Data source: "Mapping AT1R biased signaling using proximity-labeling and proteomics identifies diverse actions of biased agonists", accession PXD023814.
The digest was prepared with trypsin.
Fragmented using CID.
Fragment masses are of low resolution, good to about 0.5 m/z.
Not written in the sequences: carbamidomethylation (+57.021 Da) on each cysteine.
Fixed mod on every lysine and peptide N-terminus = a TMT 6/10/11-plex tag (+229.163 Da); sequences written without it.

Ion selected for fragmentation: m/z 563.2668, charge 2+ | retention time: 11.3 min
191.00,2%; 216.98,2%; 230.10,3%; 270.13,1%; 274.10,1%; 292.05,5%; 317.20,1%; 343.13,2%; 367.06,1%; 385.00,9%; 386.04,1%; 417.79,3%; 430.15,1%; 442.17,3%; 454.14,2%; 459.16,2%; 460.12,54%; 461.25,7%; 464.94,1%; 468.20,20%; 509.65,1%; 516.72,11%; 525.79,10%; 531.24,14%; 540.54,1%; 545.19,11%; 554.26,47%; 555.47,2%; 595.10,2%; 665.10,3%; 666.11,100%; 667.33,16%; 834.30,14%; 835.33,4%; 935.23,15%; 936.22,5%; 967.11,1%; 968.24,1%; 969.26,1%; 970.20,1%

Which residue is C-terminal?
The residue is glycine (G).

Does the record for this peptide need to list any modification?
No reportable modification.

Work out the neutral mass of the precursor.
With 1.00728 as the proton mass, (m/z − 1.00728) × 2 = 1124.519 Da.

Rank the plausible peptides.
- YDSAPATDG (confident)

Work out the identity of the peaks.
191.00 y2
292.05 y3
460.12 y5
531.24 y6
666.11 b4
834.30 b6
935.23 b7
442.17 y5-18
554.26 parent-18^2
461.25 y5 isotope
835.33 b6 isotope
936.22 b7 isotope

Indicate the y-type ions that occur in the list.
y2, y3, y5 and y6.

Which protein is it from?
Streptavidin (P22629, Streptomyces avidinii), residues 84 to 92.